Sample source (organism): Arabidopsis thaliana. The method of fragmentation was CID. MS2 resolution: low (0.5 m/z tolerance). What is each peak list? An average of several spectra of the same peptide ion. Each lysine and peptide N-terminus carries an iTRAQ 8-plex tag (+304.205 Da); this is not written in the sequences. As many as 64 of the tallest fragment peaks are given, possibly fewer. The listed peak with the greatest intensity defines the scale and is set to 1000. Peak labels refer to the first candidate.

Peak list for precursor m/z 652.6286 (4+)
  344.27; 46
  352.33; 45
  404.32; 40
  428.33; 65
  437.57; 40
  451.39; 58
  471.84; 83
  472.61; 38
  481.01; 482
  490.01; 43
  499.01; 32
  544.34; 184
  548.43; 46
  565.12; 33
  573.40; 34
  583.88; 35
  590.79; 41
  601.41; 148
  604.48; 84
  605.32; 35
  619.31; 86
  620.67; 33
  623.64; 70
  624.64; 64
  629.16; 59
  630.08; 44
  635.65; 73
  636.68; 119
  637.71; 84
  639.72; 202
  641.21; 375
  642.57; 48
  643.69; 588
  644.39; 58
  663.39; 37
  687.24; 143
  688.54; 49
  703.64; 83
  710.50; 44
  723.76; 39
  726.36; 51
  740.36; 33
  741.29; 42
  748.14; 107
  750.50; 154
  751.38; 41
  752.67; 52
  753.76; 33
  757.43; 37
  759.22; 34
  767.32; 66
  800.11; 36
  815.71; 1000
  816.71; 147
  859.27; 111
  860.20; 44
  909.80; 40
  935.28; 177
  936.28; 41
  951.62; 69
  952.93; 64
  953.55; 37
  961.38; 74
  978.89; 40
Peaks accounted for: 687.24 (y7), 710.50 (y11²⁺), 815.71 (y13²⁺), 544.34 (y13³⁺), 859.27 (y14²⁺), 404.32 (b1), 604.48 (b3), 703.64 (b4), 643.69 (b10-H2O²⁺), 605.32 (b3 M+1)
What it could be:
1. VSLVSTSPIDGQKPGTSGLR, probability 99%
Formula: C99[13C]14H195N31[15N]2O36; Calculated monoisotopic mass: 2606.4853 Da; From protein: Probable phosphoglucomutase, cytoplasmic 2 (At1g70730, Q9SGC1)